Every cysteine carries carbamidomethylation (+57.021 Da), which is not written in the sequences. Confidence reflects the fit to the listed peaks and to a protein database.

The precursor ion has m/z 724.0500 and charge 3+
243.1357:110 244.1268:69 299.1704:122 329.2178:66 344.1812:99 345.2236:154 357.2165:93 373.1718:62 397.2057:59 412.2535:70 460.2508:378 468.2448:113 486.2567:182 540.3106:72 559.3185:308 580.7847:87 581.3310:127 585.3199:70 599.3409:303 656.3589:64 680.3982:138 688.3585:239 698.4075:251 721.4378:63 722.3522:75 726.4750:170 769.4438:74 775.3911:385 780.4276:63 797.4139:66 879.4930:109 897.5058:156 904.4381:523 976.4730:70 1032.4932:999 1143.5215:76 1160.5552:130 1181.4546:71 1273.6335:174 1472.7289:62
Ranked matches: {"LETAAIVAQLQGAESEVN(+0.98)GLR": "99%"}
Theoretical neutral mass: 2169.1277 Da; Mass error: +0.2 ppm; Matched intensity: 85%; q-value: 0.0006
Peak identities: {"b_2": 243.1357, "internal TAA": 244.1268, "internal VAQ": 299.1704, "b_3": 344.1812, "y_3": 345.2236, "internal ETAA": 373.1718, "b_4-H2O": 397.2057, "internal IVAQ": 412.2535, "y_4": 460.2508, "b_5-H2O": 468.2448, "b_5": 486.2567, "y_5": 559.3185, "y_11 2+": 580.7847, "b_6-H2O": 581.3310, "b_6": 599.3409, "b_7-H2O": 680.3982, "y_6": 688.3585, "b_7": 698.4075, "b_8": 769.4438, "y_7": 775.3911, "b_9-H2O": 879.4930, "b_9": 897.5058, "y_8": 904.4381, "y_10": 1032.4932, "y_11-NH3": 1143.5215, "y_11": 1160.5552, "y_12": 1273.6335, "y_14": 1472.7289}

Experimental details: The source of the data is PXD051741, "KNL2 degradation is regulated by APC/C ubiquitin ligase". The sample under study is from Arabidopsis thaliana. Protein digestion was performed with trypsin. Note that the instrument was maXis.